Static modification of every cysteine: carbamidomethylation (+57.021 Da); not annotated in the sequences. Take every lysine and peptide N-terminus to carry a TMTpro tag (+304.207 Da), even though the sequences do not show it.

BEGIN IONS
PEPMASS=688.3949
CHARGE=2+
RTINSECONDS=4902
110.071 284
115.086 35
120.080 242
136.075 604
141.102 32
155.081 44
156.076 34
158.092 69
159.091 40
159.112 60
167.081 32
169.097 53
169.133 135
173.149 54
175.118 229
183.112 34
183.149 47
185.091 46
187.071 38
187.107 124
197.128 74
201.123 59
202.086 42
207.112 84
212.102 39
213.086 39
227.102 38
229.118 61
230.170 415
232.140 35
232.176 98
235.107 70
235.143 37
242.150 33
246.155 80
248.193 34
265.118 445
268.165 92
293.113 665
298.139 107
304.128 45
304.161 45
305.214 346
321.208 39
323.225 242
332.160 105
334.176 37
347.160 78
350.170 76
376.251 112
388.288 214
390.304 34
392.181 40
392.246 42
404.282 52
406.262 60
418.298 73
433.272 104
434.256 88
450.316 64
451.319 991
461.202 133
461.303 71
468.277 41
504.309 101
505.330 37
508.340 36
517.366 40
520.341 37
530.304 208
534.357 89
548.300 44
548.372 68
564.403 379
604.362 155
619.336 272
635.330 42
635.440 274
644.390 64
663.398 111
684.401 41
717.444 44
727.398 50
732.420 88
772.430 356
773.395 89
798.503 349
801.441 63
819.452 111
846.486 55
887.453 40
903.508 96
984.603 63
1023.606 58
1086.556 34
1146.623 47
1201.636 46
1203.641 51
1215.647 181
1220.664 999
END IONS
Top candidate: ALDLEGLQGR, probability 90%
Mods: only the fixed ones
Chemical formula: C53[13C]7H103N15[15N]2O19
Theoretical neutral mass: 1374.7792 Da
Precursor error: -2.8 ppm
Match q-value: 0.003
Organism: Mus musculus
Precursor neutral mass: 1374.775 Da
Peak assignments: 158.092 (y1-NH3); 175.118 (y1); 232.140 (y2); 305.214 (intact tag); 376.251 (b1); 530.304 (y5); 604.362 (b3); 717.444 (b4); 772.430 (y7); 846.486 (b5); 887.453 (y8); 903.508 (b6)

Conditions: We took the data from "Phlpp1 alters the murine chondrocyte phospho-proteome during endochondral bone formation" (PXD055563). Sampled organism(s): Mus musculus. Recorded for this sample: material: chondrocytes; extract: total protein (unenriched); fraction: 02. Proteins were subjected to digestion with trypsin. The data come from Orbitrap Fusion Lumos.